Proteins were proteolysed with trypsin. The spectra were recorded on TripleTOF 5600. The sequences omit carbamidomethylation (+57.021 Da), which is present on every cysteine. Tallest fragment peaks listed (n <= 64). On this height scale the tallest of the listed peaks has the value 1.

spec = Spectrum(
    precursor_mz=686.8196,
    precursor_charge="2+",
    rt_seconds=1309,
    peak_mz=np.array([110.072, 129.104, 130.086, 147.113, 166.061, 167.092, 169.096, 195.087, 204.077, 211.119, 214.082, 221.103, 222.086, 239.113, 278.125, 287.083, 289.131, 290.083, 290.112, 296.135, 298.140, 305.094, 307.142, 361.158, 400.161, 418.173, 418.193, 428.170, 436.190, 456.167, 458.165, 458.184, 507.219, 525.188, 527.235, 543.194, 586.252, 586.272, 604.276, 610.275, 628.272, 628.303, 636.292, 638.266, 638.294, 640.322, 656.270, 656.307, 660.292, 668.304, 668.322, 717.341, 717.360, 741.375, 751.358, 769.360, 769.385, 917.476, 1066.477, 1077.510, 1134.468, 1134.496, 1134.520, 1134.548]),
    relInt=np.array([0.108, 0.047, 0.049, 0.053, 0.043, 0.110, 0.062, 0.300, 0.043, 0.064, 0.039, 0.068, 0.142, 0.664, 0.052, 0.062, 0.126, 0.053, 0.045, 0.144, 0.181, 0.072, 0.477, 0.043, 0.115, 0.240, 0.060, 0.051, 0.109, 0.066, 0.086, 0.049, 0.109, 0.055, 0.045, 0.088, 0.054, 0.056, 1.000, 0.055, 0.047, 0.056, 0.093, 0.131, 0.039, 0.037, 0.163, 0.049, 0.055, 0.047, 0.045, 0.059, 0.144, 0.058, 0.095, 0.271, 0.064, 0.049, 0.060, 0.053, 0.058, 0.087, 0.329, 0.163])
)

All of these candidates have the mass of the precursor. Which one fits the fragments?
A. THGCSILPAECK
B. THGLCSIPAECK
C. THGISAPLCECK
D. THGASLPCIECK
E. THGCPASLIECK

The peptide is THGCSILPAECK (A). Looking at matched b and y ions, we get 16 for A, 13 for B, 8 for C, 8 for D and 10 for E.

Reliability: 99%
Peak annotations: {"110.07": "imm. H", "130.09": "y1-NH3", "147.11": "y1", "167.09": "internal HG-CO", "169.10": "internal PA", "195.09": "internal HG", "211.12": "a2", "221.10": "b2-H2O", "239.11": "b2", "278.13": "b3-H2O", "289.13": "y2-H2O", "290.11": "y2-NH3", "296.14": "b3", "298.14": "internal PAE", "307.14": "y2", "418.17": "y3-H2O", "428.17": "a4", "436.19": "y3", "456.17": "b4", "507.22": "y4", "525.19": "b5-H2O", "543.19": "b5", "586.27": "y5-H2O", "604.28": "y5", "636.29": "y11 2+", "638.27": "b6-H2O", "656.27": "b6", "717.36": "y6", "751.36": "b7-H2O", "769.36": "b7", "917.48": "y8", "1077.51": "y9", "1134.52": "y10"}